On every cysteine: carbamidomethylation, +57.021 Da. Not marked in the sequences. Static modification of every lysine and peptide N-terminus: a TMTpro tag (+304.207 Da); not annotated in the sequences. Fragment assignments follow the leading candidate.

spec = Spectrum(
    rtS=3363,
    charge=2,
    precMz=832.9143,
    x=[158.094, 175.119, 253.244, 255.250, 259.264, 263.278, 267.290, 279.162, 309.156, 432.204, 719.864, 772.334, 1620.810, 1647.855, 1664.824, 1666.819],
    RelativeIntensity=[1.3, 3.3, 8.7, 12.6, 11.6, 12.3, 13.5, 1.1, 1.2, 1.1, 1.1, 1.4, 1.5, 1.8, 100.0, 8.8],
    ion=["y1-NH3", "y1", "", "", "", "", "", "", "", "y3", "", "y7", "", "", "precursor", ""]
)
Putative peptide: SEAVTTPGADCPR - probable
PTMs: only the fixed ones
Formula: C62[13C]7H114N18[15N]2O25S
Calculated mass: 1663.8160 Da
Mass error: -1.2 ppm
Intensity explained: 59%
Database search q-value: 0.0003
Cleavage: one end was not made by the enzyme

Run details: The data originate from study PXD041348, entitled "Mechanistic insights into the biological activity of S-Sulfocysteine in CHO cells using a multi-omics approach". Derived from Cricetulus griseus. The digestion used trypsin. Instrument for these spectra: timsTOF Pro.